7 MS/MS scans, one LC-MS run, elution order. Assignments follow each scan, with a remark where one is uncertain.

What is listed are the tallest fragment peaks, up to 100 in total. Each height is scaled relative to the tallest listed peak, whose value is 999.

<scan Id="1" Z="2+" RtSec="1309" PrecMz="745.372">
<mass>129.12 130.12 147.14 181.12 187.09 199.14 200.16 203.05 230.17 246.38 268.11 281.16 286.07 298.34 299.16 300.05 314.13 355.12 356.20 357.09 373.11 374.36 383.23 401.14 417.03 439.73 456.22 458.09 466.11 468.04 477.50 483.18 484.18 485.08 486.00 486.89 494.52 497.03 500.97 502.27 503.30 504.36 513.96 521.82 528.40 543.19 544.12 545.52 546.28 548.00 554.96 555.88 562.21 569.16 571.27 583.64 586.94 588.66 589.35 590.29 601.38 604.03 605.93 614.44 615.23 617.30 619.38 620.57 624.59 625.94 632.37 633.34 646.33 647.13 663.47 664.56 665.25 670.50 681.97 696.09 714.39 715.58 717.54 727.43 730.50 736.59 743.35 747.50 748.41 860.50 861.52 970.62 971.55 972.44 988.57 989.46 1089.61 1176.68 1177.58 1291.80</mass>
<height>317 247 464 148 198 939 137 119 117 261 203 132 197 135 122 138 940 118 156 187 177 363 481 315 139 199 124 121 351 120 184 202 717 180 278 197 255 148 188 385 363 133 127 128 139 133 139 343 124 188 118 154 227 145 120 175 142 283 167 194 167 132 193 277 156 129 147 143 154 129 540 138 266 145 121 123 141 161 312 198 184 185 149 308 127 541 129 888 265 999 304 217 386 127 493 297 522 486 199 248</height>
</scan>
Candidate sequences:
#1 [+27.9949]-VADSTQIDEEKVK (90%)
Molecular formula: C62H104N16O26
Explained peaks:
860.50 y7
314.13 b3
199.14 b2
747.50 y6
484.18 b5-H2O
736.59 precursor-H2O(2+)
632.37 y5
1089.61 y9
988.57 y8
1176.68 y10
383.23 b4-H2O
147.14 y1
502.27 b5
374.36 y3 or y6(2+)
545.52 y9(2+)
129.12 y1-H2O
401.14 b4
681.97 y12(2+)
861.52 y7 iso1
989.46 y8 iso1
646.33 y11(2+)
748.41 y6 iso1
1291.80 y11
1177.58 y10 iso1
485.08 b5-H2O iso1
373.11 a4
181.12 b2-H2O
633.34 y5 iso1
743.35 b7

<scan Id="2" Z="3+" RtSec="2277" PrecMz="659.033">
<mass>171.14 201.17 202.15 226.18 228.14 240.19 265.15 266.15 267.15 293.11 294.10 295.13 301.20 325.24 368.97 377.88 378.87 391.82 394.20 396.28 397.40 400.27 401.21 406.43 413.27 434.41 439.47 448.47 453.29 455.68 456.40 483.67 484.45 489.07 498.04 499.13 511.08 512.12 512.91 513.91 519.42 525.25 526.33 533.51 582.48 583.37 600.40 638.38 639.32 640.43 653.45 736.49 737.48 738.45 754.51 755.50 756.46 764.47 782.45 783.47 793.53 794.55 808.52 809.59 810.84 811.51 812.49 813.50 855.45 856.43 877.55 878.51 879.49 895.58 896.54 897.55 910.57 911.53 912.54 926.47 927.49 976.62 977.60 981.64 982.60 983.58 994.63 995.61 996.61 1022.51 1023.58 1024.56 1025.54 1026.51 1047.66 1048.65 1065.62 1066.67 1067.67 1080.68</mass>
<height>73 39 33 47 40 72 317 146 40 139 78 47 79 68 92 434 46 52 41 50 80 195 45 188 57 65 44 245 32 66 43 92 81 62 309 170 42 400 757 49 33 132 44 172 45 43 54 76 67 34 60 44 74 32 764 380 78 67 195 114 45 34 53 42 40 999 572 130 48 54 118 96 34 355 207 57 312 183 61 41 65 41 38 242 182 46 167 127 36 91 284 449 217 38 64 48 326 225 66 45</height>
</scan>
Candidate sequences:
#1 EKPQVAEIVAVGPGTVVD[-18.0106]GK (85%)
Molecular formula: C88H147N23O28
Explained peaks:
811.51 y9
754.51 y8
812.49 y9 iso1
377.88 y8(2+)
755.50 y8 iso1
895.58 b8
1065.62 b10
910.57 y10
498.04 b9(2+)
448.47 b8(2+)
981.64 y11
1066.67 b10 iso1
896.54 b8 iso1
782.45 b7
400.27 y4
406.43 y9(2+)
911.53 y10 iso1
982.60 y11 iso1
533.51 b10(2+)
994.63 b9
995.61 b9 iso1
877.55 b8-H2O or b18-H2O(2+)
783.47 b7 iso1
301.20 y3
737.48 y8-NH3
240.19 b2-H2O
764.47 b7-H2O
1047.66 b10-H2O
600.40 y6
1080.68 y12
793.53 y9-H2O
401.21 y4 iso1
736.49 y8-H2O
976.62 b9-H2O
738.45 y8-NH3 iso1

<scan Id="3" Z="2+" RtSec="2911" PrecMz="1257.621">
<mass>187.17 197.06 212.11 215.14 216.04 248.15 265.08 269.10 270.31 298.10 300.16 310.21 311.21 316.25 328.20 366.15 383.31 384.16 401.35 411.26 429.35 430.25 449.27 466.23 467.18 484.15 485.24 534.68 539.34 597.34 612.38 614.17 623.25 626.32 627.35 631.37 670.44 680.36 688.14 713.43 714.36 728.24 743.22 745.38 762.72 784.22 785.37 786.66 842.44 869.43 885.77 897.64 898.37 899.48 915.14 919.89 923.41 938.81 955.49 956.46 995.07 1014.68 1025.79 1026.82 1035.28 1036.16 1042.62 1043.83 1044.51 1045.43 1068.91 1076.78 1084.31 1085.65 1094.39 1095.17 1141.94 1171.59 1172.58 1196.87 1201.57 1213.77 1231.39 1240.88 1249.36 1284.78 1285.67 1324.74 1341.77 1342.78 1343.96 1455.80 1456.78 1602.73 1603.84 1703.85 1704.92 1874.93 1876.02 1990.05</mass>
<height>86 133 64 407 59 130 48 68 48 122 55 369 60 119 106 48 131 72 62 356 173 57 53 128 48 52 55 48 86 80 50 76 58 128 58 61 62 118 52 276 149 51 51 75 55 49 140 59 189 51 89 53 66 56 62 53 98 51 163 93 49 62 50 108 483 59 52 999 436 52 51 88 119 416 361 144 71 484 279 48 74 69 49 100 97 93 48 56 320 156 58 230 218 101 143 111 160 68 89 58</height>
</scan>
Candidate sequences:
#1 ITLTPNGNTFNGISELQ[+0.9840]SSQYTK (95%)
Molecular formula: C109H172N28O40
Explained peaks:
1043.83 y19(2+)
1171.59 y10
215.14 b2
310.21 b3-H2O
1094.39 y20(2+)
411.26 y3
1341.77 y12
1172.58 y10 iso1
713.43 y6
1455.80 y13
1456.78 y13 iso1
842.44 y7
429.35 b4
955.49 y8
1342.78 y12 iso1
714.36 y6 iso1
197.06 b2-H2O
248.15 y2
626.32 y5
680.36 b7-NH3
1703.85 y15
328.20 b3
1602.73 y14
1284.78 y11
956.46 y8 iso1
1876.02 y17 iso1
539.34 y4
187.17 a2
1213.77 b12-NH3
1874.93 y17
401.35 a4
627.35 y5 iso1
623.25 b6-NH3
430.25 b4 iso1
1324.74 y12-NH3
300.16 a3
1042.62 b10-NH3
612.38 a6
995.07 y18(2+)
1285.67 y11 iso1

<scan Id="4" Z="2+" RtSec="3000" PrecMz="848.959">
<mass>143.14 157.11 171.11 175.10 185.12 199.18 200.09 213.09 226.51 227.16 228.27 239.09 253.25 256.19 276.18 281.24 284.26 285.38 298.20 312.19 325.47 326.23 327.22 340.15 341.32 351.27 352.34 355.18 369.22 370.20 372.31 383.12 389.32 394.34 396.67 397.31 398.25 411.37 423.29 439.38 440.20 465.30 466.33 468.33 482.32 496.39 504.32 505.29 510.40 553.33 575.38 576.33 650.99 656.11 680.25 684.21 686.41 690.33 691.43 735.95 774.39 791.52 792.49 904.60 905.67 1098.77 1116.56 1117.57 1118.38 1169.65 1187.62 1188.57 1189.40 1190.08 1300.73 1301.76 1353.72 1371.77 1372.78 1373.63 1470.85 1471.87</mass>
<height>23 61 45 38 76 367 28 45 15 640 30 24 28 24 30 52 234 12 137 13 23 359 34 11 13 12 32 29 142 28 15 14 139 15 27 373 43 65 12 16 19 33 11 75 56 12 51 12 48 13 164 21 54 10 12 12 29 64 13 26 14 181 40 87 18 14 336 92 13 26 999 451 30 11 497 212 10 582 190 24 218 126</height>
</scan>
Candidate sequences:
#1 ILVAIAD[-18.0106]DITDADLTR (45%)
#2 ILVAIADD[-18.0106]ITDADLTR (40%)
Explained peaks, taking the likeliest candidate:
1187.62 y11
227.16 b2
1371.77 y13
1300.73 y12
1188.57 y11 iso1
397.31 b4
199.18 a2
326.23 b3
1116.56 y10
1470.85 y14
1301.76 y12 iso1
1372.78 y13 iso1
791.52 y7
575.38 y5
369.22 a4
389.32 y3
298.20 a3
1471.87 y14 iso1
1117.57 y10 iso1
904.60 y8
690.33 y6
157.11 y1-H2O
650.99 y12(2+)
504.32 y4
510.40 b5
398.25 b4 iso1
175.10 y1
276.18 y2
686.41 y13(2+)
735.95 y14(2+)
1169.65 y11-H2O
576.33 y5 iso1
905.67 y8 iso1
691.43 y6 iso1
505.29 y4 iso1

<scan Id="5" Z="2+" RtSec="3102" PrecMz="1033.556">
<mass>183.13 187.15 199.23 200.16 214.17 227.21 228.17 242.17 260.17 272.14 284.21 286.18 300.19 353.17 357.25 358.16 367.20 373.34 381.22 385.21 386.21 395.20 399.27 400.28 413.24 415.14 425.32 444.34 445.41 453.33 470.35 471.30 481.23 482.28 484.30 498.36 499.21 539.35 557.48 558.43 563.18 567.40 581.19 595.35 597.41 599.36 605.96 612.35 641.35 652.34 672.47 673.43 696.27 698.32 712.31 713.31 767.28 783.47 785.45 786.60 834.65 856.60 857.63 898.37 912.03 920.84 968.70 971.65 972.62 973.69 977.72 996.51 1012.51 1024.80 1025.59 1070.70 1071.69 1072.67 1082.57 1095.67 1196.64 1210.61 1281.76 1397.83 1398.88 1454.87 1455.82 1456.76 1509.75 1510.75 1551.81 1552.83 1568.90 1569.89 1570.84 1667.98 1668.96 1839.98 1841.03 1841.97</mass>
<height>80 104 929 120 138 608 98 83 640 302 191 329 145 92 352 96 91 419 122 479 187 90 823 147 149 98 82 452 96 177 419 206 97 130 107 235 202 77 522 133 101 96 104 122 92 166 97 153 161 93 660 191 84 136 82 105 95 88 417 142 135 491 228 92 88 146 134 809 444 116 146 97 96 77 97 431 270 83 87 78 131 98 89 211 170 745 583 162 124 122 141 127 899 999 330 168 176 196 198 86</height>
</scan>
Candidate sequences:
#1 LLGDVNGD[-18.0106]ETVDAIDLAILK (45%)
#2 LLGDVNGDE[-18.0106]TVDAIDLAILK (25%)
#3 LLGDVNGDET[-18.0106]VDAIDLAILK (15%)
Explained peaks, taking the likeliest candidate:
1569.89 y15 iso1
199.23 a2
1568.90 y15
399.27 b4
971.65 y9
1454.87 y14
672.47 y6
260.17 y2
227.21 b2
1455.82 y14 iso1
557.48 y5
856.60 y8
444.34 y4
972.62 y9 iso1
1070.70 y10
373.34 y3
470.35 a5
1071.69 y10 iso1
498.36 b5
857.63 y8 iso1
1397.83 y13
1841.03 y18 iso1
1839.98 y18
284.21 b3
673.43 y6 iso1
1668.96 y16 iso1
1398.88 y13 iso1
1667.98 y16
641.35 a7
612.35 b6
400.28 b4 iso1
1551.81 y15-NH3
834.65 y16(2+)
558.43 y5 iso1
1552.83 y15-NH3 iso1
1509.75 b15
595.35 b6-NH3
1510.75 b15 iso1
381.22 b4-H2O
1210.61 b12
996.51 b10
445.41 y4 iso1
652.34 b7-NH3
1281.76 b13
242.17 y2-H2O
1095.67 b11
539.35 y5-H2O
1024.80 precursor-H2O(2+)

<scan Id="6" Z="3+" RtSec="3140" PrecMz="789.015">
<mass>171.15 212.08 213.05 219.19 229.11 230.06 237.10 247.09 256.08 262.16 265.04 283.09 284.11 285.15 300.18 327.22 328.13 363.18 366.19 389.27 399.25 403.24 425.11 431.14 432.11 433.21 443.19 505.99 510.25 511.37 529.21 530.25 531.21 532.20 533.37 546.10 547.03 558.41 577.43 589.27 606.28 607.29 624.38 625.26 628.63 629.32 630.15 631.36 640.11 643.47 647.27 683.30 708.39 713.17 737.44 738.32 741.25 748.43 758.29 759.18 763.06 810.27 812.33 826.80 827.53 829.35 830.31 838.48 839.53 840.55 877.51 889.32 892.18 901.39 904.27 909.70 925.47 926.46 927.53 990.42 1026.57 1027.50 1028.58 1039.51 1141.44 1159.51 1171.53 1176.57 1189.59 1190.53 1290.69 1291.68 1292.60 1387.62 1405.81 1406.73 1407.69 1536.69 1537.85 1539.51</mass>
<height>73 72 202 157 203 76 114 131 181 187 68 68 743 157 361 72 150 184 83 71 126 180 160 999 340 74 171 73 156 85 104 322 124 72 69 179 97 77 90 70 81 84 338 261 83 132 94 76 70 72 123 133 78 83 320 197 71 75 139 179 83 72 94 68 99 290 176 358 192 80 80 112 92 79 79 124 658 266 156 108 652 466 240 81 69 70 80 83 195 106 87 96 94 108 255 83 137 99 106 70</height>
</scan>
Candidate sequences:
#1 D[-18.0106]DAFVNNAMDTYTSTLNFTDK (45%)
#2 DD[-18.0106]AFVNNAMDTYTSTLNFTDK (45%)
Explained peaks, taking the likeliest candidate:
431.14 b4
284.11 b3
925.47 y8
1026.57 y9
1027.50 y9 iso1
838.48 y7
432.11 b4 iso1
624.38 y5
530.25 b5
737.44 y6
829.35 b8
926.46 y8 iso1
1405.81 y12
213.05 b2
738.32 y6 iso1
1189.59 y10
839.53 y7 iso1
262.16 y2
363.18 y3
256.08 a3
830.31 b8 iso1
510.25 y4
758.29 b7
531.21 b5 iso1
1387.62 y12-H2O
1537.85 y13 iso1
1190.53 y10 iso1
529.21 b10-H2O(2+)
1536.69 y13
812.33 b8-NH3
1290.69 y11
607.29 y5-NH3
1406.73 y12 iso1
1176.57 b11
606.28 y5-H2O
741.25 b7-NH3
1159.51 b11-NH3

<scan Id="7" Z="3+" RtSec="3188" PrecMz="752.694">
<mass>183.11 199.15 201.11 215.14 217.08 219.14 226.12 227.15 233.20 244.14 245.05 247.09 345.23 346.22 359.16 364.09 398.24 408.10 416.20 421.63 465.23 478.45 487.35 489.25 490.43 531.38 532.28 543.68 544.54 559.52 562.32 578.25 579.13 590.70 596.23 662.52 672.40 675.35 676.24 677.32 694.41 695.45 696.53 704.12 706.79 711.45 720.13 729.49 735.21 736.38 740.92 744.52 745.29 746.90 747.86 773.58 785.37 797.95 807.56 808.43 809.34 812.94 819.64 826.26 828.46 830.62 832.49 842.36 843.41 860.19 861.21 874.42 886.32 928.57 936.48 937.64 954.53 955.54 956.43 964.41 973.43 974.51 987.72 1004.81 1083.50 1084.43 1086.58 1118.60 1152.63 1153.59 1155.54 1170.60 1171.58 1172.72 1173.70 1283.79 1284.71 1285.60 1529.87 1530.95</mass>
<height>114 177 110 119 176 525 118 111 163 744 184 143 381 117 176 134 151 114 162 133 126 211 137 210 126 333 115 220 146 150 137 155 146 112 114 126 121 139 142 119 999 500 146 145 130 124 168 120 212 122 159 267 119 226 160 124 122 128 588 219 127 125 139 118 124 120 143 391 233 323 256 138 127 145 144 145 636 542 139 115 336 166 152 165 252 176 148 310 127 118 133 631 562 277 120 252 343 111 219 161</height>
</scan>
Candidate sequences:
#1 VFD[-18.0106]EDGQSLLSEFIYDATPK (30%)
#2 VFDED[-18.0106]GQSLLSEFIYDATPK (30%)
#3 VFDE[-18.0106]DGQSLLSEFIYDATPK (15%)
#4 VFDEDGQS[-18.0106]LLSEFIYDATPK (15%)
Explained peaks, taking the likeliest candidate:
694.41 y6
244.14 y2
954.53 y8
1170.60 y10
807.56 y7
1171.58 y10 iso1
219.14 a2
695.45 y6 iso1
842.36 b8-H2O
345.23 y3
973.43 b9
531.38 y5
860.19 b8
1083.50 y9
1283.79 y11
843.41 b8-H2O iso1
746.90 precursor-H2O(3+)
808.43 y7 iso1
1084.43 y9 iso1
974.51 b9 iso1
416.20 y4
398.24 y4-H2O
1086.58 b10
936.48 y8-H2O
247.09 b2
532.28 y5 iso1

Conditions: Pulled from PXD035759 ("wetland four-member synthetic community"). Conditions of this sample: organism: Ruminiclostridium cellulolyticum + Desulfovibrio vulgaris + Methanospirillum hungatei + Methanosaeta concilii; strain: H10 + Hildenborough + JF-1 + GP6; material: cells (quad-culture cell pellet); medium: modified VM medium with 10 g/L cellulose. Protein digestion was performed with trypsin. Acquired on LTQ Orbitrap Elite with HCD. MS2 resolution: low (0.5 m/z tolerance).